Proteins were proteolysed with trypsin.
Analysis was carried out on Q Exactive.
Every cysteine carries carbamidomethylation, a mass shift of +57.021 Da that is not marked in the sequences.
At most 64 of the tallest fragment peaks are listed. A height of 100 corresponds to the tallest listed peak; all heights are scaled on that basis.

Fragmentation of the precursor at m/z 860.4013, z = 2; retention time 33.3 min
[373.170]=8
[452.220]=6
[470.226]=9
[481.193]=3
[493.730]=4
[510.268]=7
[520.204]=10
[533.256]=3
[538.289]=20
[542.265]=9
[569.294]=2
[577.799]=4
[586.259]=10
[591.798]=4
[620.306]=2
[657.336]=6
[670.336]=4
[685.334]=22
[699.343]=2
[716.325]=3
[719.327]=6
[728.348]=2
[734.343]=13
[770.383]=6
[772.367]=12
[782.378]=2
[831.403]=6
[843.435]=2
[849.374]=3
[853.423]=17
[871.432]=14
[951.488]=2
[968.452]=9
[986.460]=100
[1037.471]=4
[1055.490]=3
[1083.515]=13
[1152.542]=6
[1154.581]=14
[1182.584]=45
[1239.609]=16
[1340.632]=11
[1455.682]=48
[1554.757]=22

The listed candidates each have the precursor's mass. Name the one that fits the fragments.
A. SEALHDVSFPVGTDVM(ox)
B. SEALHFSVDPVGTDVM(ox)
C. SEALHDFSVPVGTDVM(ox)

Answer: B

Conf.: secure, 99%
Fragment annotation: y4 at 481.193; y7 +PVG at 734.343; y8 +D at 849.374; b6 at 685.334; b7 +S at 772.367; b8 +V at 871.432; b9 +D at 986.460; b9 2+ at 493.730; b10 +P at 1083.515; b10 2+ at 542.265; b11 +V at 1182.584; b11 2+ at 591.798; b12 +G at 1239.609; b12 2+ at 620.306; b13 +T at 1340.632; b14 +D at 1455.682; b14 2+ at 728.348; b15 +V at 1554.757; y5-H2O at 520.204; y7-H2O at 716.325; b8-H2O at 853.423; b9-H2O at 968.452; b10-H2O 2+ at 533.256; b14-H2O 2+ at 719.327; a6 at 657.336; a8 at 843.435; PVGTD internal at 470.226; PVGTDV internal at 569.294